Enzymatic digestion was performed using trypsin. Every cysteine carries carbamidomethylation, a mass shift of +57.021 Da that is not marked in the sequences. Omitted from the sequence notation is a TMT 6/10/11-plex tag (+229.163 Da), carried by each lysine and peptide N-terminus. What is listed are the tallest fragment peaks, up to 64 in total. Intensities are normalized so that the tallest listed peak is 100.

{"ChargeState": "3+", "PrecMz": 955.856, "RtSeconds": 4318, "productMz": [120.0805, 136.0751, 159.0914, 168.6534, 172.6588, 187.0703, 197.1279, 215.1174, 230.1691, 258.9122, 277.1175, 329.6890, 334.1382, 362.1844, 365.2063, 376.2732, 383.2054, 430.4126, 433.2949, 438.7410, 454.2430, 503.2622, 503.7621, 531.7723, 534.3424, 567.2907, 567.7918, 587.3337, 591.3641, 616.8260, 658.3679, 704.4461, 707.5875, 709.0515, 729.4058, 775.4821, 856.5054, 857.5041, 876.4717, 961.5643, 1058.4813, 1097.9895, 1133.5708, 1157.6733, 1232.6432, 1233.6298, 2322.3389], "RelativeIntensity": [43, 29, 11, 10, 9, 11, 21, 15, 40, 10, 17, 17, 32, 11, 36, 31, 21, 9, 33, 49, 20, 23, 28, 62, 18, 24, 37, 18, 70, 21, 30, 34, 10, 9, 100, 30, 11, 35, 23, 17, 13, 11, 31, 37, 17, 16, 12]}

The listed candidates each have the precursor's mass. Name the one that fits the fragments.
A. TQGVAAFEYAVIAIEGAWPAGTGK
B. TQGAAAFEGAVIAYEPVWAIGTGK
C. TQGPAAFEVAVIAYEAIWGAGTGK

B, which is TQGAAAFEGAVIAYEPVWAIGTGK.

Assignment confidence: very strong, 99%
Identified fragments: b6 at 729.4058, y4 at 591.3641, imm(F) at 120.0805, intact tag at 230.1691, y9 at 1157.6733, y5 at 704.4461, y2 at 433.2949, internal FEG at 334.1382, y1 at 376.2732, b10 at 1133.5708, b5 at 658.3679, y6 at 775.4821, imm(Y) at 136.0751, b7 at 876.4717, internal PV at 197.1279, internal PVW at 383.2054, internal PVWA at 454.2430, b4 at 587.3337, y3 at 534.3424, y7 at 961.5643, b11 at 1232.6432, internal FE at 277.1175, internal EG at 187.0703, imm(W) at 159.0914